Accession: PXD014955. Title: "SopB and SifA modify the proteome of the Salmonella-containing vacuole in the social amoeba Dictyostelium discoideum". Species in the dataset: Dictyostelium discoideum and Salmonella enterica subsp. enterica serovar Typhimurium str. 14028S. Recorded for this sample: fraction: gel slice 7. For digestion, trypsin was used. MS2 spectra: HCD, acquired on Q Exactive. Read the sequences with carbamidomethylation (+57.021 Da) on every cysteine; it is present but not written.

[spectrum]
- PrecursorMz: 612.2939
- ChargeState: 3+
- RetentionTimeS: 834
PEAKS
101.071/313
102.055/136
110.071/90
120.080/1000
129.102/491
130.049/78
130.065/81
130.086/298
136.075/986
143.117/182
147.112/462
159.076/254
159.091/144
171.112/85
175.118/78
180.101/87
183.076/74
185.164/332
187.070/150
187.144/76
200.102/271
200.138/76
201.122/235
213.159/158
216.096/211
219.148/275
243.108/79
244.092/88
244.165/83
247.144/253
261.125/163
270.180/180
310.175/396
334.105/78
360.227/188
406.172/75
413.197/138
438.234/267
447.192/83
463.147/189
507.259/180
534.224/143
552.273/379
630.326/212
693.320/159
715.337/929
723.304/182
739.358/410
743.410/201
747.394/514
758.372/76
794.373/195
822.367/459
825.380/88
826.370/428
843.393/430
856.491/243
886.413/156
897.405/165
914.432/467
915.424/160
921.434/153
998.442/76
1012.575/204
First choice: VFIM(+15.99)GEEVAQYNGAYK, 99%
Mods: oxidation on M4; Elemental formula: C83H123N19O26S; Matched intensity: 69%; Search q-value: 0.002; From protein: Pyruvate dehydrogenase E1 component subunit beta, mitochondrial (pdhB, Q86HX0); Residues: 49-64; Protein's organism: Dictyostelium discoideum
Peaks accounted for: 120.080 = immonium F; 136.075 = immonium Y; 715.337 = y6; 129.102 = y1-H2O; 914.432 = y8; 147.112 = y1; 822.367 = b7; 843.393 = y7; 826.370 = y7-NH3; 310.175 = y2; 552.273 = y5; 101.071 = immonium Q; 130.086 = y1-NH3; 219.148 = a2; 200.102 = internal AQ; 438.234 = y4; 159.076 = internal GE-CO; 247.144 = b2; 794.373 = a7; 463.147 = internal M(+15.99)GEE; 360.227 = b3; 143.117 = internal VA-CO; 507.259 = b4; 897.405 = y8-NH3; 261.125 = internal IM(+15.99); 693.320 = b6; 921.434 = b8; 187.070 = internal GE; 102.055 = immonium E; 171.112 = internal VA; 447.192 = internal IM(+15.99)GE; 243.108 = internal NGA; 334.105 = internal M(+15.99)GE; 758.372 = b7-CH4SO; 406.172 = internal QYN